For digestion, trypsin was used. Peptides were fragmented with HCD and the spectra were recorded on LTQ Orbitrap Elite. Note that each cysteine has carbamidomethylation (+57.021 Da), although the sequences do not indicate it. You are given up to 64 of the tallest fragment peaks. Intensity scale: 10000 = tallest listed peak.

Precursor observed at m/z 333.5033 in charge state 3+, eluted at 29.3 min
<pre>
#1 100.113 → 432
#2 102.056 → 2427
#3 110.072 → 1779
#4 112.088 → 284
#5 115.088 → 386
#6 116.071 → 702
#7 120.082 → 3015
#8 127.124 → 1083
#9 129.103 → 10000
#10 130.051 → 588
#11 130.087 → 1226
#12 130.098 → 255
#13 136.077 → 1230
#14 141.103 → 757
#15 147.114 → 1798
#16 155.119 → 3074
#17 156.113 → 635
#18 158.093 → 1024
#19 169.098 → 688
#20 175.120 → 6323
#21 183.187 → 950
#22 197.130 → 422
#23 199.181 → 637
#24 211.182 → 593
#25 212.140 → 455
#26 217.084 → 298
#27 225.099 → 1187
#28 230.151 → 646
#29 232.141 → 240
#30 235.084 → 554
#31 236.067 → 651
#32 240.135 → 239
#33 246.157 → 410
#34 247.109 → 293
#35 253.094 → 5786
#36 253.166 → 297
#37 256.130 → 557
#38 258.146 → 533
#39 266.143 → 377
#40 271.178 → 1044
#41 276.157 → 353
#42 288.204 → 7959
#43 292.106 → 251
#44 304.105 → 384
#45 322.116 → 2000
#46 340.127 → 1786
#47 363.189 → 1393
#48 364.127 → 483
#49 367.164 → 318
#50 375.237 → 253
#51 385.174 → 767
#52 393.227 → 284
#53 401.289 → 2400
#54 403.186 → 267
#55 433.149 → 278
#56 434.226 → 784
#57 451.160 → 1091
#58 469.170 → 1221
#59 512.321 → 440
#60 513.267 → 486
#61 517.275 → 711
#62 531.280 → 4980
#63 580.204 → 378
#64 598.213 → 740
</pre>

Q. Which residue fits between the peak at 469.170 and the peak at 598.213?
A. Observed difference: 129.043. Matching residue: glutamate (E). Residue mass: 129.043.

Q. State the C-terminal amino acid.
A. Arginine (R)

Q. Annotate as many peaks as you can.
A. E immonium 102.06, H immonium 110.07, R-NH3 immonium 112.09, y(1)-NH3 158.09, y(1) 175.12, SE internal 217.08, a(2) 225.10, b(2) 253.09, y(2)-NH3 271.18, y(2) 288.20, b(3)-H2O 322.12, b(3) 340.13, y(3) 401.29, b(4)-H2O 451.16, b(4) 469.17, y(4)-H2O 512.32, b(5)-H2O 580.20, b(5) 598.21

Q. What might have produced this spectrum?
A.
  DHSEELIR [firm]

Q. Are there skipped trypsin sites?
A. There are none.

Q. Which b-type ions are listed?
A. b2, b3, b4 and b5.